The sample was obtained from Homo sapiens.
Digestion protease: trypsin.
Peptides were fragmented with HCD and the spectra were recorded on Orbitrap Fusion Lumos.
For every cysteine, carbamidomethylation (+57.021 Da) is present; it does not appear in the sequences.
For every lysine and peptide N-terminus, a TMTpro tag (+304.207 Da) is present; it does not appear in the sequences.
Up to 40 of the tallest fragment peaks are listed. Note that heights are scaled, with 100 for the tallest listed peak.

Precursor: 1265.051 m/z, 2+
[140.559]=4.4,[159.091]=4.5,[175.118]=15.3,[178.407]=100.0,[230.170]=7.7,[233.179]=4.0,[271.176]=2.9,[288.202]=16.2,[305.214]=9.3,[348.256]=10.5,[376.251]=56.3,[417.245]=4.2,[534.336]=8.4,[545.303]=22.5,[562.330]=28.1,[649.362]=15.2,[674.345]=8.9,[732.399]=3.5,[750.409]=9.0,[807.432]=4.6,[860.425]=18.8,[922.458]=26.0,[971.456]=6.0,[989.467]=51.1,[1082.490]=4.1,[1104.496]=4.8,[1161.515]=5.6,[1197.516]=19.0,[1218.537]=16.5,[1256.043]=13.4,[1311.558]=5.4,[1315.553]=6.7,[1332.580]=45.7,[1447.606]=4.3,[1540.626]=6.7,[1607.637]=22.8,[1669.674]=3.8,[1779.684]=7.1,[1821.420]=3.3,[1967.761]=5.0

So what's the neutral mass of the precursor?
The expression (m/z − 1.00728) × 2 evaluates to 2528.087 Da.

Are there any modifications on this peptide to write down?
Negative.

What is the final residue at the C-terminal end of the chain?
R (arginine).

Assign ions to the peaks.
175.118 y1 +R, 288.202 y2 +I, 417.245 y3 +E, 545.303 y4 +Q, 674.345 y5 +E, 860.425 y6 +W, 989.467 y7 +E, 1104.496 y8 +D, 1161.515 y9 +G, 1218.537 y10 +G, 1332.580 y11 +N, 1447.606 y12 +D, 1607.637 y13 +C, 1779.684 y15 +GD, 1967.761 y17 +ST, 376.251 b1 +A, 562.330 b2 +W, 649.362 b3 +S, 750.409 b4 +T, 807.432 b5 +G, 922.458 b6 +D, 1082.490 b7 +C, 1197.516 b8 +D, 1311.558 b9 +N, 1540.626 b12 +GGD, 1669.674 b13 +E, 271.176 y2-NH3, 971.456 y7-H2O, 1315.553 y11-NH3, 732.399 b4-H2O, 348.256 a1, 534.336 a2, 1256.043 p-H2O++, 159.091 Imm-W, 305.214 intact tag

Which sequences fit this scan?
AWSTGDCDNGGDEWEQEIR - secure

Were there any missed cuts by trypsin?
No.

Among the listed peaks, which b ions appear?
b1, b2, b3, b4, b5, b6, b7, b8, b9, b12 and b13.

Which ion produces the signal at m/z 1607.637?
The m/z 1607.637 peak is y13, meaning the last 13 residues (CDNGGDEWEQEIR), charge 1+.

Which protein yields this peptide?
Serine/threonine-protein phosphatase CPPED1 (CPPED1, Q9BRF8), residues 48 to 66.